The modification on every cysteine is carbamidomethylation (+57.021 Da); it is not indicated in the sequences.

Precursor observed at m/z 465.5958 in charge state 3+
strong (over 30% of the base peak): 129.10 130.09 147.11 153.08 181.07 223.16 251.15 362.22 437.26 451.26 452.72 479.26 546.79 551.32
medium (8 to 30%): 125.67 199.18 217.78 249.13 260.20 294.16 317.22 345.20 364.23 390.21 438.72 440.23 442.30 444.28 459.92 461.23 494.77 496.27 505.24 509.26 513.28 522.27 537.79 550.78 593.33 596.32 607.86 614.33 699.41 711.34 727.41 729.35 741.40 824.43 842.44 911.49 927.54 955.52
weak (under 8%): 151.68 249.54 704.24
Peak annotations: 147.11 [y1]; 260.20 [y2]; 437.26 [y7++]; 494.77 [y8++]; 551.32 [y9++]; 607.86 [y10++]; 181.07 [b1]; 294.16 [b2]; 522.27 [b4]; 461.23 [b7++]; 129.10 [y1-H2O]; 130.09 [y1-NH3]; 452.72 [b7-NH3++]; 509.26 [b8-NH3++]; 153.08 [a1]; 459.92 [precursor-NH3+++]; 513.28 [internal NREL]
Best candidate: [+43.0058]-HLIDNRELTLK
Confidence in the match: 90%
Other candidates: none
PTMs: carbamylation on the N-terminus | Chemical formula: C60H103N19O19 | Calculated mass: 1393.7678 Da | Precursor error: -1.6 ppm | Share of listed intensity explained: 52% | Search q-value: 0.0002 | Protein: Gastrula zinc finger protein xFG20-1-like isoform X2 (LOC113505463, A0A7E5WUL1) | Observed mass: 1393.766 Da

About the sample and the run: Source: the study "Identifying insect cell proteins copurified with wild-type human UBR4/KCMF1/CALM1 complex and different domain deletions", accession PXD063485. This sample is of Trichoplusia ni origin. Sample details: strain: High Five cells; material: purified recombinant human UBR4/KCMF1/CALM1 complex with copurified insect proteins; extract: HisTrap affinity and size-exclusion purification. Protease for the digest: trypsin. Fragmentation by HCD; spectra measured on Orbitrap Exploris 480.